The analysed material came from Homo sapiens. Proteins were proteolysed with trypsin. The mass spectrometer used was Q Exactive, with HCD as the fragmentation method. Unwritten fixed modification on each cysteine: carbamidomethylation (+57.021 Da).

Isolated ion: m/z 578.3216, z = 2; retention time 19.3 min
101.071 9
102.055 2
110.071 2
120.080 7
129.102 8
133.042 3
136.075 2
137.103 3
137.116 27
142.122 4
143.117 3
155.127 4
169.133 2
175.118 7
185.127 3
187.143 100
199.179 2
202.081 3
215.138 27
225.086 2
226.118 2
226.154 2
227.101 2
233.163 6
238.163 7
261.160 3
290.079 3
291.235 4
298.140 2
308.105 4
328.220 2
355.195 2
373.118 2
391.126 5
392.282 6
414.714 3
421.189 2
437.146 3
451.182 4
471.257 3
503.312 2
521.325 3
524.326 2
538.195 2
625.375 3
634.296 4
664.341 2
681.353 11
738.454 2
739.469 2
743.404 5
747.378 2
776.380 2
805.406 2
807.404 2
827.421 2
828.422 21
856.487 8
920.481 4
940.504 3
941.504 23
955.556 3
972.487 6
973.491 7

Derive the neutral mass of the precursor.
Neutral mass: 1154.629 Da; formula: (m/z − 1.00728) × 2.

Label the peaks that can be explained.
y1: 155.127
y2: 291.235
y3: 392.282
y4: 521.325
y5: 681.353
y6: 828.422
y6++: 414.714
y7: 941.504
y7++: 471.257
b2: 215.138
b3: 328.220
y1-H2O: 137.116
y4-H2O: 503.312
a2: 187.143
internal IF-CO: 233.163
internal TK(+8): 238.163
internal IF: 261.160
internal CE: 290.079
internal FC: 308.105
internal CET-H2O: 373.118
internal CET: 391.126
internal IFC: 421.189
internal FCE: 437.146
internal FCET: 538.195
immonium E: 102.055
immonium F: 120.080
immonium C(cam): 133.042

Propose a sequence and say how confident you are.
TIIFCETK(+8)K(+8) (99%)